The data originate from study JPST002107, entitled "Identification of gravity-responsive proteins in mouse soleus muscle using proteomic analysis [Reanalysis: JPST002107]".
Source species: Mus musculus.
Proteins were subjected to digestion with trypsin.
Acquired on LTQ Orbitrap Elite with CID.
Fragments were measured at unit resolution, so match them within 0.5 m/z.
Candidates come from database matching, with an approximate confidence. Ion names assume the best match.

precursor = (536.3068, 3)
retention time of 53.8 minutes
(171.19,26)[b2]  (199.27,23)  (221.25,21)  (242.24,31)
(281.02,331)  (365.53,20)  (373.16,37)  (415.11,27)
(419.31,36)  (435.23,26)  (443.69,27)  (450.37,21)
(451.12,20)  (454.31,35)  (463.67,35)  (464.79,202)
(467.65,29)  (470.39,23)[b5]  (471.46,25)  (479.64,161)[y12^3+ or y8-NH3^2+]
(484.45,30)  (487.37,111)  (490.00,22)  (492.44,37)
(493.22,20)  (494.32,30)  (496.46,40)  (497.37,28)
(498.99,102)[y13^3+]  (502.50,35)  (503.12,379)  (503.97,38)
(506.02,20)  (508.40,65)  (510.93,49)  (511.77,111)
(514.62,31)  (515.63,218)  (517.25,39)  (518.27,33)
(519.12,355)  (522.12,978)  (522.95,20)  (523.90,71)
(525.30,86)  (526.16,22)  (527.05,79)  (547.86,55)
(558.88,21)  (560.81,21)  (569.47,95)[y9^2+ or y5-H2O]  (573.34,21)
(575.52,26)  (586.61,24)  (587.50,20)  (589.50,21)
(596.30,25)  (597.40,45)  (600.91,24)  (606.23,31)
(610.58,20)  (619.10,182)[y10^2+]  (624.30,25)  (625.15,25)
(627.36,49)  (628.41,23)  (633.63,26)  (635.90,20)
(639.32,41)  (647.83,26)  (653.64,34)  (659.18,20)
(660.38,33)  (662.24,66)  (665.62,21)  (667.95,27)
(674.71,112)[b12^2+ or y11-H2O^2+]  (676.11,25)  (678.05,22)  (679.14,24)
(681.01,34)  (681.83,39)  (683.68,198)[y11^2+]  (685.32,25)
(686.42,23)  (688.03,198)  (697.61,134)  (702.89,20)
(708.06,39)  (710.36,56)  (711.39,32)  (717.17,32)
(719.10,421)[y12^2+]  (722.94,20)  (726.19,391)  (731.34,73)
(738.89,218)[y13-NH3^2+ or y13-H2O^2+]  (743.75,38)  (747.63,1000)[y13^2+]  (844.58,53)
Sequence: IGAEVYHHLK(carb)GVIK
Posterior probability: 85%
Not ruled out: another sequence or form - 15%
Modifications: carbamylation on K10
Calculated monoisotopic mass: 1605.8991 Da
Precursor error: -0.3 ppm
Explained intensity: 30%
Protein match: Beta-enolase (Eno3, P21550)
Order taken from the database: Y6-K14